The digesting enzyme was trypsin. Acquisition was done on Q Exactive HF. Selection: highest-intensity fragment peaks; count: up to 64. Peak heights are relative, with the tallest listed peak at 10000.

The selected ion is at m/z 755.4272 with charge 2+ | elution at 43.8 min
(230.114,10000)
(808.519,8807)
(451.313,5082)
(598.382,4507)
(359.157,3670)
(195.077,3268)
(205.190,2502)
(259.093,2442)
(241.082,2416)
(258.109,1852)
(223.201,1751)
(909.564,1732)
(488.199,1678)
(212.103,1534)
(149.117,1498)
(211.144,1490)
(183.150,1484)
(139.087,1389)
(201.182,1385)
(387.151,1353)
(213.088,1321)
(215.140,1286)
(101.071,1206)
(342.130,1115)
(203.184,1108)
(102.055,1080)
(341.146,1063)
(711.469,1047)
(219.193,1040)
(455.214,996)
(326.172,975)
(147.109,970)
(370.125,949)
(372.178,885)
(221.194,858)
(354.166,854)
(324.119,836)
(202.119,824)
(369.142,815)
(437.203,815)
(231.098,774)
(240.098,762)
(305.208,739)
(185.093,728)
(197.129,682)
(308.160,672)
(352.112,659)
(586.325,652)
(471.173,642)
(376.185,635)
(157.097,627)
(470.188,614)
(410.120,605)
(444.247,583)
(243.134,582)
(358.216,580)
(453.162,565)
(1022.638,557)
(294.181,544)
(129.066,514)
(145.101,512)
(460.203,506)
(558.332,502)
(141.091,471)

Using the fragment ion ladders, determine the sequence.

Precursor m/z = 755.4272, charge = 2+, neutral mass = 1508.840 Da.

y series, C-terminal residue first, counted from water plus a proton (19.018):
y1 451.313: +432.295 = K(+304.21)
y2 598.382: +147.069 = F
y3 711.469: +113.087 = L/I
y4 808.519: +97.050 = P
y5 909.564: +101.045 = T
y6 1022.638: +113.074 = L/I
Last y -> MH+ (whole peptide): 487.21 = a stretch of undetermined residues

b-ion ladder, read starting at the N-terminus, from a single proton (1.007):
b2 230.114: +229.107 = a gap (could be Q + T, in either order)
b3 359.157: +129.043 = E
b4 488.199: +129.042 = E

Combined: {229.107}EELTPLFK(+304.21). These steps give only the mass of each gap. L stands for leucine or isoleucine, which have the same mass.

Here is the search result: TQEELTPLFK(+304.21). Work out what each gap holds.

The gap of 229.107 is TQ, calculated 229.106.
The peptide's calculated mass is 1508.839 Da.

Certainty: very high
Assigned peaks: [(451.31, "y1"), (598.38, "y2"), (711.47, "y3"), (808.52, "y4"), (909.56, "y5"), (1022.64, "y6"), (230.11, "b2"), (359.16, "b3"), (488.20, "b4"), (212.10, "b2-H2O"), (213.09, "b2-NH3"), (341.15, "b3-H2O"), (342.13, "b3-NH3"), (470.19, "b4-H2O"), (471.17, "b4-NH3"), (202.12, "a2"), (460.20, "a4"), (183.15, "int(PL-CO)"), (197.13, "int(LT-H2O)"), (211.14, "int(PL)"), (215.14, "int(LT)"), (231.10, "int(EE-CO)"), (240.10, "int(QE-H2O)"), (241.08, "int(EE-H2O)"), (243.13, "int(EL)"), (258.11, "int(QE)"), (259.09, "int(EE)"), (387.15, "int(QEE)"), (101.07, "immonium Q"), (102.06, "immonium E")]